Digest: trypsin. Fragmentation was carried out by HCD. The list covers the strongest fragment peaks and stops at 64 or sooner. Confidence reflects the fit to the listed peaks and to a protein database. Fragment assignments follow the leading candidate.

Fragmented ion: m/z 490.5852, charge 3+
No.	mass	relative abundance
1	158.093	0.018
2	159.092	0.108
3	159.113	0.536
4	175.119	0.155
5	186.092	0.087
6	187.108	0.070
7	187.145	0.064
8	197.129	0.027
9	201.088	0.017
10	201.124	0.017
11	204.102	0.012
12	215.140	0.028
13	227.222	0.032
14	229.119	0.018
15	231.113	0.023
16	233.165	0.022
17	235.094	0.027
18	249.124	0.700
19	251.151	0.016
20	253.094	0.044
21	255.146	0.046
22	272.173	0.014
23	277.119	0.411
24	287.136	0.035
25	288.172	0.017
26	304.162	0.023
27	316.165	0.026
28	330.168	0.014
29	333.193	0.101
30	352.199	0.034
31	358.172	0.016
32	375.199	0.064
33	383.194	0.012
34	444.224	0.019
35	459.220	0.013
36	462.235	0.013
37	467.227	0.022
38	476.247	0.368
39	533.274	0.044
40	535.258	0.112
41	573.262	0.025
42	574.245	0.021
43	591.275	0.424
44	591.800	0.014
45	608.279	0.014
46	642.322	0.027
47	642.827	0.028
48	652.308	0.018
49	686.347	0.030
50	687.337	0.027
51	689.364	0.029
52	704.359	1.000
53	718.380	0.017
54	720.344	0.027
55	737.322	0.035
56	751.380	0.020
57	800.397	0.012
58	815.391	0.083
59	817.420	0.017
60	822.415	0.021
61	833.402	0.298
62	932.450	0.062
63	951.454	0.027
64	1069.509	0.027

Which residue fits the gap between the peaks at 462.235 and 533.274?
A gap of 71.039 fits alanine (A), residue mass 71.037.

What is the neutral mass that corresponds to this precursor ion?
1468.734 Da, from (m/z − 1.00728) × 3.

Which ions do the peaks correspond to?
y2 +WK at 333.193, y3 +E at 462.235, y4 +A at 533.274, y6 +GV at 689.364, y7 +Q at 817.420, y8 +D at 932.450, y9 +H at 1069.509, y9++ at 535.258, y10++ +L at 591.800, y11++ +T at 642.322, b2 +SV at 187.108, y2-NH3 at 316.165, y3-H2O at 444.224, y7-NH3 at 800.397, a2 at 159.113, internal-TLH at 352.199, internal-TLHD at 467.227, W immonium at 159.092, y11++ M+1 at 642.827

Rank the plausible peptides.
SVTLHDQGVAEWK [0.99]
Further peaks fit a co-eluting peptide: FELDTAER (2+), giving y1 at 175.119, b2 at 277.119, y2 at 304.162, y3 at 375.199, y4 at 476.247, y5 at 591.275, y6 at 704.359, y7 at 833.402